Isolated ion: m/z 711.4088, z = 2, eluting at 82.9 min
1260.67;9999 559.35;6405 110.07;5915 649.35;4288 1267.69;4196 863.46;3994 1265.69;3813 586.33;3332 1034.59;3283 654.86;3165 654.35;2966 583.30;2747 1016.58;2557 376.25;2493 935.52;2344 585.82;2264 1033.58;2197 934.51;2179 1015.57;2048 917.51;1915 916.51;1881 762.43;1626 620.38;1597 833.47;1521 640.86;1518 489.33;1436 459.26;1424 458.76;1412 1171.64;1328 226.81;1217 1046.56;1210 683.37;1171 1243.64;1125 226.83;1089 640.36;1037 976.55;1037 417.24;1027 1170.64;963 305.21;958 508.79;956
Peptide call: [+304.2071]-ALMQDLLTGR (99%)
Modifications: a TMTpro tag on the N-terminus; Chemical formula: C55[13C]7H109N15[15N]2O18S; Error: -0.2 ppm; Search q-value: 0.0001; Protein: Type I restriction-modification system, S subunit (hsdS, Q6MH62); Position in protein: 403-412; Organism: Bdellovibrio bacteriovorus
Matched peaks:
- y5, 559.35
- y9, 1046.56
- b1, 376.25
- b2, 489.33
- b3, 620.38
- b5, 863.46
- b6, 976.55
- whole tag, 305.21

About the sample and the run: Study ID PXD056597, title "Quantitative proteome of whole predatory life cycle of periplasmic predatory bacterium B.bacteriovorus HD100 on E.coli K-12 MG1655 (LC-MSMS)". The sample was taken from Bdellovibrio bacteriovorus HD100. Conditions of this sample: strain: HD100 and K-12 MG1655; material: cell pellet; genotype: wild type; medium: Ca/HEPES buffer. The proteins were cleaved with trypsin. Spectrometer: Orbitrap Fusion Lumos.